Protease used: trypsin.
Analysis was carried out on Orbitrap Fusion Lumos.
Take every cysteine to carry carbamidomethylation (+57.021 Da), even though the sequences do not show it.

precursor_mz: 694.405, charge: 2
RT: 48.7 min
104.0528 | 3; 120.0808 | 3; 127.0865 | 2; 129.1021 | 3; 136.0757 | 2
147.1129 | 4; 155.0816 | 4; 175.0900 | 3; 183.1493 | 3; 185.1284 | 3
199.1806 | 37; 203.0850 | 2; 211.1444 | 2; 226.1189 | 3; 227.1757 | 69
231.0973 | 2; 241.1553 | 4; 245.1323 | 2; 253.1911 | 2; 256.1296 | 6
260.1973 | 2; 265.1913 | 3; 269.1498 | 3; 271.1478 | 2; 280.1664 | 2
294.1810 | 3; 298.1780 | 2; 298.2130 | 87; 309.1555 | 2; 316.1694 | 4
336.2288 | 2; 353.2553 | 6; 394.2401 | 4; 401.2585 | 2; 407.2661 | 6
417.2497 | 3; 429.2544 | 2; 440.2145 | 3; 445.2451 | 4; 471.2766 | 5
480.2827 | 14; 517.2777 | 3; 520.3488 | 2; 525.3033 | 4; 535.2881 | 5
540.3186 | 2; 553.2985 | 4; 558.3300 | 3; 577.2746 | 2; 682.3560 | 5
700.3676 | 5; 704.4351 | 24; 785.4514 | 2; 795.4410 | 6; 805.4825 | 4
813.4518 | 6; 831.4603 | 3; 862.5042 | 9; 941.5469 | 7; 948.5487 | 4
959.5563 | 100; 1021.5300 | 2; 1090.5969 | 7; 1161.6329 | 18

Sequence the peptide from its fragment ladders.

Neutral precursor mass: 1386.795 Da, from m/z 694.405 at charge 2+.

The y series goes from the C-terminus, and its starting value is water plus a proton (19.018):
y1 147.1129: +128.0951 = K
y2 260.1973: +113.0844 = L/I
y3 407.2661: +147.0688 = F
y4 520.3488: +113.0827 = L/I
y6 704.4351: +184.0863 = maybe P + S; order not shown
y7 805.4825: +101.0474 = T
y8 862.5042: +57.0217 = G
y9 959.5563: +97.0521 = P
y10 1090.5969: +131.0406 = M
y11 1161.6329: +71.0360 = A
Last y ion to MH+: 226.17 = tentatively L/I + L/I

Reading from the N-terminal end, the b series starts at a proton (1.007):
b2 227.1757: +226.1684 = tentatively L/I + L/I
b3 298.2130: +71.0373 = A
b4 429.2544: +131.0414 = M

Reading, N- to C-terminus: {226.1684}AMPGT{184.0863}LFLK (unresolved stretches are given as masses). L stands for leucine or isoleucine, which have the same mass.

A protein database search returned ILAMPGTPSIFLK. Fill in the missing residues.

226.1684 = IL (calculated 226.168)
184.0863 = PS (calculated 184.085)
Its calculated mass is 1386.794 Da, and the precursor gives 1386.795.

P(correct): 0.99
Fragment matches: y(9) (959.5563), b(3) (298.2130), b(2) (227.1757), a(2) (199.1806), y(6) (704.4351), y(11) (1161.6329), y(9)^2+ (480.2827), y(8) (862.5042), y(9)-H2O (941.5469), y(10) (1090.5969), y(3) (407.2661), int. PGT (256.1296), y(9)-H2O^2+ (471.2766), int. PGTPSI (553.2985), int. PSIF (445.2451), y(7)-H2O^2+ (394.2401), int. LAM (316.1694), y(1) (147.1129), y(7) (805.4825), int. PG (155.0816), int. PSIFL (558.3300), y(1)-H2O (129.1021), immonium F (120.0808), int. AM-CO (175.0900), int. PGTPS (440.2145), int. LA (185.1284), immonium M (104.0528), b(4) (429.2544), int. PG-CO (127.0865), y(4) (520.3488), a(4) (401.2585), int. PSI (298.1780), int. AM (203.0850), y(2) (260.1973), int. PSI-H2O (280.1664)